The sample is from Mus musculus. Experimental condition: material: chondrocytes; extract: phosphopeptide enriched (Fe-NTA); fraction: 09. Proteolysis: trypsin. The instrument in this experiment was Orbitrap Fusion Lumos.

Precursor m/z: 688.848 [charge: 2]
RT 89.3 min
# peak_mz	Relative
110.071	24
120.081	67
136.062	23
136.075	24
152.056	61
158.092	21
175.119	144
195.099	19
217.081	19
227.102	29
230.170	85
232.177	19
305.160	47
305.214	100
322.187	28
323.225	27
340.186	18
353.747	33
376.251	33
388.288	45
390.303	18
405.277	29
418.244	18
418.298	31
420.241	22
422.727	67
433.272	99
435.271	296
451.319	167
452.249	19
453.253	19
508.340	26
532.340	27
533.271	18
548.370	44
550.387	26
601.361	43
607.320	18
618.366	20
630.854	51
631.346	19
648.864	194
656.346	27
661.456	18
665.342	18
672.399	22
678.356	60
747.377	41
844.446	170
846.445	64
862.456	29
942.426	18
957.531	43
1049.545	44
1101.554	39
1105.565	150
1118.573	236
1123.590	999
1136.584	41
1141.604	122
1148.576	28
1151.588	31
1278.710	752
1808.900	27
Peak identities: 120.081 [imm(F)] | 158.092 [y1-NH3] | 175.119 [y1] | 305.160 [y2-NH3] | 305.214 [whole tag] | 322.187 [y2] | 405.277 [a1] | 418.244 [y3-NH3] | 433.272 [b1] | 435.271 [y3] | 532.340 [b2] | 533.271 [y4-NH3] | 601.361 [b3-H3PO4] | 607.320 [y5] | 672.399 [b4-H3PO4] | 678.356 [y6] | 747.377 [y7-H3PO4] | 844.446 [b6-H3PO4] | 846.445 [y8-H3PO4] | 942.426 [b6] | 957.531 [b7-H3PO4]
Potential peptides:
#1 (tmtpro)-QVS(ph)AGDLFR [99%]
Modified residues: a TMTpro tag on the N-terminus and phosphorylation on S3 | Theoretical neutral mass: 1375.6822 Da | Intensity explained: 27% | Backbone bonds with an ion: 7 of 8 | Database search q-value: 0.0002 | Organism: Mus musculus | Precursor neutral mass: 1375.681 Da